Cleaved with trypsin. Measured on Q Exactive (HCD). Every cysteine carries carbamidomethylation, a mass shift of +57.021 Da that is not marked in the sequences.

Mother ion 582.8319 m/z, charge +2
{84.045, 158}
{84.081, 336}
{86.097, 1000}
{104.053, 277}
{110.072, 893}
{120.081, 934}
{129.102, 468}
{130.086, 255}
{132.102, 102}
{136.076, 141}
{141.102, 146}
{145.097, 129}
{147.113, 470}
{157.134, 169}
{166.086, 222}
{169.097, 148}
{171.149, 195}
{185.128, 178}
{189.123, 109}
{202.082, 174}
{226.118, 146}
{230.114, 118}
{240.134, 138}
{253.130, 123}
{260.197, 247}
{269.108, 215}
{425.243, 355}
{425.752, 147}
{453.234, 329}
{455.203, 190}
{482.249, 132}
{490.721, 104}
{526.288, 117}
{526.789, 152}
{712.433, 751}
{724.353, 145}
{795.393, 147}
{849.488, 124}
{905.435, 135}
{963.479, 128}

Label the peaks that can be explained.
147.113 → y1+
260.197 → y2+
712.433 → y6+
849.488 → y7+
425.243 → y7++
526.288 → y9++
185.128 → b2+
453.234 → b4+
129.102 → y1-H2O+
130.086 → y1-NH3+
482.249 → y8-NH3++
157.134 → a2+
226.118 → internal PQ
269.108 → internal MH
84.045 → Q-NH3 immonium
84.081 → K-NH3 immonium
86.097 → L/I immonium
104.053 → M immonium
110.072 → H immonium
526.789 → y9++ M+1

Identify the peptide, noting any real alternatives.
1. LAMHPQINLK (prob. 99%)

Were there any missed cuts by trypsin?
Zero.